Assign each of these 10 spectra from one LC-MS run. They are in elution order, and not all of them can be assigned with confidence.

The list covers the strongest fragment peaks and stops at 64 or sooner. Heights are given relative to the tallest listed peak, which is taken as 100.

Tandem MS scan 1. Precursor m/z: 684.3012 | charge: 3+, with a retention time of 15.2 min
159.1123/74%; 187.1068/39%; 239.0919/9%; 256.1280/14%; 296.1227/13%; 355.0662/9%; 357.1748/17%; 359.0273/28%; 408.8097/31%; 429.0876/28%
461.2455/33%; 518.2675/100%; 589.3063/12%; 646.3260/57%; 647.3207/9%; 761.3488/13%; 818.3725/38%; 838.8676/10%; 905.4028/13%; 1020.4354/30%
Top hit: SVSTPSEAGSQDSGDGAGGASAR, probability 90%
Formula: C78H127N27O38; Backbone bonds with an ion: 10 of 22
Marked peaks: y5 461.2455, y6 518.2675, y7 589.3063, y8 646.3260, y9 761.3488, y10 818.3725, y11 905.4028, y12 1020.4354, y19²⁺ 838.8676, b2 187.1068, b3-H2O 256.1280, b4-H2O 357.1748, a2 159.1123

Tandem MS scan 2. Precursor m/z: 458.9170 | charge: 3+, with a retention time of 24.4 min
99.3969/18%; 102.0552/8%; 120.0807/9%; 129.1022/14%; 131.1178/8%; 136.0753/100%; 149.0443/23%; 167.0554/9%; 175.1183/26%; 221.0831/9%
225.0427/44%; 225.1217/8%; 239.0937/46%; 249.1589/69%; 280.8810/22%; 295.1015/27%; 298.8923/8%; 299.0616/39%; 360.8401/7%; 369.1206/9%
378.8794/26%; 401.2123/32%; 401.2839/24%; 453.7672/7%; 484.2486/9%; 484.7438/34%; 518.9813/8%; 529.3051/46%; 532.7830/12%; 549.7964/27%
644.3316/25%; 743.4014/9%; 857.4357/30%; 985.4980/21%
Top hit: LYLQNVDKPER, probability 99%
Formula: C61H99N17O19; Backbone bonds with an ion: 8 of 10
Marked peaks: y1 175.1183, y3 401.2123, y4 529.3051, y5 644.3316, y6 743.4014, y7 857.4357, y8 985.4980, y9²⁺ 549.7964, y8-H2O²⁺ 484.2486, y8-NH3²⁺ 484.7438, a2 249.1589, imm E 102.0552, imm Y 136.0753

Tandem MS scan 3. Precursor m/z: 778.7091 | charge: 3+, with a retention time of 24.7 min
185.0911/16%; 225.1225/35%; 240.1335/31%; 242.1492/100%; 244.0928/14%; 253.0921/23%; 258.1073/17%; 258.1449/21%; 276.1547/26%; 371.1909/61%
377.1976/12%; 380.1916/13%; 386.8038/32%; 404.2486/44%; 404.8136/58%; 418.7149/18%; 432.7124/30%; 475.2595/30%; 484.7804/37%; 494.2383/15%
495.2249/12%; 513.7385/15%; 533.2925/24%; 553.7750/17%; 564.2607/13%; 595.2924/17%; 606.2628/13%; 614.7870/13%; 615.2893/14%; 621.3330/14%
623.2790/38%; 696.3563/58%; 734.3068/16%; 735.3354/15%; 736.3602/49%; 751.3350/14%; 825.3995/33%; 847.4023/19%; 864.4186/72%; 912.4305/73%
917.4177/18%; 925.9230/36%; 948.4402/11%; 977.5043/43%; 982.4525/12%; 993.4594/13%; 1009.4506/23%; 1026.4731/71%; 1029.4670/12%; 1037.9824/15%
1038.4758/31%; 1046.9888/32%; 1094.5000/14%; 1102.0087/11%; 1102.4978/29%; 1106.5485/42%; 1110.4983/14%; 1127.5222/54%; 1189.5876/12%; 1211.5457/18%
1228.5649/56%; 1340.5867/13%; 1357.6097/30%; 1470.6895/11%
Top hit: IQEIHDQLETTNSEYEKEK, probability 99%
Formula: C99H156N26O39; Backbone bonds with an ion: 17 of 18; Organism: Xenopus laevis
Marked peaks: y2 276.1547, y3 404.2486, y4 533.2925, y5 696.3563, y6 825.3995, y7 912.4305, y8 1026.4731, y8²⁺ 513.7385, y9 1127.5222, y9²⁺ 564.2607, y10 1228.5649, y10²⁺ 614.7870, y11 1357.6097, y12 1470.6895, y15²⁺ 925.9230, y16²⁺ 982.4525, y17²⁺ 1046.9888, b2 242.1492, b3 371.1909, b5 621.3330, b6 736.3602, b7 864.4186, b7²⁺ 432.7124, b8 977.5043, b9 1106.5485, b9²⁺ 553.7750, b18²⁺ 1094.5000, y2-H2O 258.1449, y8-NH3 1009.4506, y9-NH3 1110.4983, y10-NH3 1211.5457, y11-NH3 1340.5867, y15-NH3²⁺ 917.4177, y17-H2O²⁺ 1037.9824, y17-NH3²⁺ 1038.4758, y18-H2O²⁺ 1102.0087, y18-NH3²⁺ 1102.4978, b2-NH3 225.1225, b7-NH3 847.4023, b10-H2O 1189.5876, b10-H2O²⁺ 595.2924, int DQ 244.0928, int HD 253.0921, int QE 258.1073, int EIH 380.1916, int IHDQ 494.2383, y10²⁺ isotope 615.2893

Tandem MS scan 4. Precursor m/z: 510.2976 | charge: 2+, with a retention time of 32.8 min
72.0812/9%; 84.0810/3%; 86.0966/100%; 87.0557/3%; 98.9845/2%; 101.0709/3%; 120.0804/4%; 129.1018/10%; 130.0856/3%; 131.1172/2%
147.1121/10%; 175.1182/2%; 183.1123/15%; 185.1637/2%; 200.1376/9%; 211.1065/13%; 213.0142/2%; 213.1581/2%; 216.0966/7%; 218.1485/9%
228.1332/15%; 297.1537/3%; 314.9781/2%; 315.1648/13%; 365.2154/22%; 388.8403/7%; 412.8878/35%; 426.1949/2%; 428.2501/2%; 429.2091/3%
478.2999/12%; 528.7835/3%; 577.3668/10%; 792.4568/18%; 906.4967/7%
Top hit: LNSQVIFAK, probability 99%
Formula: C47H78N12O13; Backbone bonds with an ion: 8 of 8
Marked peaks: y1 147.1121, y2 218.1485, y3 365.2154, y4 478.2999, y5 577.3668, y7 792.4568, y8 906.4967, b2 228.1332, b3 315.1648, y1-H2O 129.1018, y1-NH3 130.0856, b2-NH3 211.1065, b3-H2O 297.1537, b4-NH3 426.1949, a2 200.1376, int VI-CO 185.1637, int VI 213.1581, int SQ 216.0966, int SQVI 428.2501, int NSQV 429.2091, imm V 72.0812, imm K-NH3 84.0810, imm L/I 86.0966, imm N 87.0557, imm Q 101.0709, imm F 120.0804

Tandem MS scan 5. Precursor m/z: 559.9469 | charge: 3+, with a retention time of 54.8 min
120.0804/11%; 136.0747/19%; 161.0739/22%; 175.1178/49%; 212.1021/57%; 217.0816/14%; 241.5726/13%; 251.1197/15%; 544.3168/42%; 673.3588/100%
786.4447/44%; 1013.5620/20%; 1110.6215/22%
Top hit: GMSEYPNLLEQIQR, probability 90%
Formula: C72H116N20O24S; Backbone bonds with an ion: 6 of 13
Marked peaks: y1 175.1178, y4 544.3168, y5 673.3588, y6 786.4447, y8 1013.5620, y9 1110.6215, a2 161.0739, int PN 212.1021, int SE 217.0816, imm Y 136.0747

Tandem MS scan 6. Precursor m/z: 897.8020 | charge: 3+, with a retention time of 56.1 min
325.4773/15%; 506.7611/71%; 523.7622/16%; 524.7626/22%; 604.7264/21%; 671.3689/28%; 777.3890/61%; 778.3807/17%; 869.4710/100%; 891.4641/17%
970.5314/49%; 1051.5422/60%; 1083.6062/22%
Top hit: SAPPPYTVPDIAPGSSAITPTPDQLAK, probability 60%
Marked peaks: y6 671.3689, y8 869.4710, y9 970.5314, y10 1083.6062, y18²⁺ 891.4641

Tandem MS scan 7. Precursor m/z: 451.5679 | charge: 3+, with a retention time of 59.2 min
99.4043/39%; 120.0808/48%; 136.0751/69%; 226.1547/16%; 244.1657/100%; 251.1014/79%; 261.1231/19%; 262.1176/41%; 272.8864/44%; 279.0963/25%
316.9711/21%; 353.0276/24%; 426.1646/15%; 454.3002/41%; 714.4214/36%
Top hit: DYFNVPYPLPK, probability 99%
Formula: C67H93N13O17; Backbone bonds with an ion: 5 of 10
Marked peaks: y2 244.1657, y4 454.3002, y6 714.4214, b2 279.0963, b3 426.1646, y2-H2O 226.1547, a2 251.1014, int PY 261.1231, int FN 262.1176, imm F 120.0808, imm Y 136.0751

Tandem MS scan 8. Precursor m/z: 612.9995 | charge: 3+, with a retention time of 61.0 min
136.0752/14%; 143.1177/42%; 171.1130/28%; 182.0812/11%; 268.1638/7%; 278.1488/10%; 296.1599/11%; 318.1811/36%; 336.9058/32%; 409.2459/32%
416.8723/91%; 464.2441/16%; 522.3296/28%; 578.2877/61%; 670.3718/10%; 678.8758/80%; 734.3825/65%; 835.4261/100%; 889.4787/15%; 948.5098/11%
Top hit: GLFYPPTLITGVNTTSR, probability 99%
Formula: C84H133N21O25; Backbone bonds with an ion: 7 of 16
Marked peaks: y4 464.2441, y7 734.3825, y8 835.4261, y9 948.5098, y13²⁺ 678.8758, b2 171.1130, b3 318.1811, b8 889.4787, y13-NH3²⁺ 670.3718, a2 143.1177, int PPT-H2O 278.1488, int PPT 296.1599, int PPTL 409.2459, int PPTLI 522.3296, imm Y 136.0752

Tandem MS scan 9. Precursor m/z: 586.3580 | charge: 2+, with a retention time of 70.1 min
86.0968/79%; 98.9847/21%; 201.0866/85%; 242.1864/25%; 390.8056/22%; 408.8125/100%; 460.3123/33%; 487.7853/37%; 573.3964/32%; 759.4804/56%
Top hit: EALVWLSLIK, probability 90%
Formula: C57H94N12O14; Backbone bonds with an ion: 4 of 9
Marked peaks: y4 460.3123, y5 573.3964, y6 759.4804, b2 201.0866, y2-H2O 242.1864, imm L/I 86.0968

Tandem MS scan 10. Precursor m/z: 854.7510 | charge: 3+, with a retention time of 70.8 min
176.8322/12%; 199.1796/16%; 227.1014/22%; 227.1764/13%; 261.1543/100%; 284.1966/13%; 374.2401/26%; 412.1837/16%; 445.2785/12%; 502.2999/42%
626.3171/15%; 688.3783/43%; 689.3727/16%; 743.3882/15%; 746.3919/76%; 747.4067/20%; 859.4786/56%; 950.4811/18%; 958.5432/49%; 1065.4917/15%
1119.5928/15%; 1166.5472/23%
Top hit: ILGVSASDIPEGQETDDFWGAIGGK, probability 90%
Formula: C113H172N28O40; Backbone bonds with an ion: 11 of 24
Marked peaks: y3 261.1543, y4 374.2401, y5 445.2785, y6 502.2999, y7 688.3783, y9 950.4811, y10 1065.4917, y11 1166.5472, b2 227.1764, b3 284.1966, b8 743.3882, a2 199.1796, int PE 227.1014, int PEGQ 412.1837

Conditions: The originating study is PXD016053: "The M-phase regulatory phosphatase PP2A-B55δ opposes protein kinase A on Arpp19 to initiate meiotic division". The origin of the sample is Xenopus laevis. Digestion protease: trypsin. The data come from Q Exactive Plus.